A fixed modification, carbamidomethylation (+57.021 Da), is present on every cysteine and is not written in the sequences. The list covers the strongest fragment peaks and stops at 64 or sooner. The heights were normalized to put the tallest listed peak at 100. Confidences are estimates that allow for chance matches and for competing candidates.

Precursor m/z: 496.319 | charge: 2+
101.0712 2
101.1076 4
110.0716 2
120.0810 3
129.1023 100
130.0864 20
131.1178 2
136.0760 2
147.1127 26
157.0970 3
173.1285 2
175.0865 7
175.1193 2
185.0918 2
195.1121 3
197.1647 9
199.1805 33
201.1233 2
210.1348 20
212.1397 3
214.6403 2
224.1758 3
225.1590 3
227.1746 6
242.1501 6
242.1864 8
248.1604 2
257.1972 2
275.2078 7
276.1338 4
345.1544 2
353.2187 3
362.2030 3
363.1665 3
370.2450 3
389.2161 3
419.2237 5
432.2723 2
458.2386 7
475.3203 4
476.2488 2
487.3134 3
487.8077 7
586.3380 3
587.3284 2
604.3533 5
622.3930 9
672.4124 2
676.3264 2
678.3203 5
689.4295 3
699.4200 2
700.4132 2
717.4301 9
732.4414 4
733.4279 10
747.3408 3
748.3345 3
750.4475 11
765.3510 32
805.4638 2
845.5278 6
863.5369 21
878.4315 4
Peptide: KLQFSLKK, probability 99%
PTMs: none
Chemical formula: C47H82N12O11
Theoretical neutral mass: 990.6226 Da
Cleavages seen: 6 of 7
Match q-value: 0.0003
Protein match: Transcription factor BTF3 (BTF3, P20290)
Observed mass: 990.623 Da
Fragment matches: y1-H2O = 129.1023, y1 = 147.1127, y7 = 863.5369, y1-NH3 = 130.0864, y6 = 750.4475, y6-NH3 = 733.4279, b6 = 717.4301, y5 = 622.3930, b2 = 242.1864, y2 = 275.2078, precursor-NH3²⁺ = 487.8077, b7 = 845.5278, a1 = 101.1076, y4 = 475.3203, y6-H2O = 732.4414, b3 = 370.2450, int. QFS = 363.1665, b2-H2O = 224.1758, precursor-H2O²⁺ = 487.3134, imm F = 120.0810, b5-H2O = 586.3380, b3-NH3 = 353.2187, b2-NH3 = 225.1590, int. LQF = 389.2161, y2-H2O = 257.1972, int. LQFS = 476.2488, imm Q = 101.0712, int. QFS-H2O = 345.1544, y7²⁺ = 432.2723, b6-H2O = 699.4200

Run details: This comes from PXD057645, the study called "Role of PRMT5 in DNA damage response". Sample from Homo sapiens. For digestion, trypsin was used. Mass spectrometer Orbitrap Exploris 240, fragmentation HCD.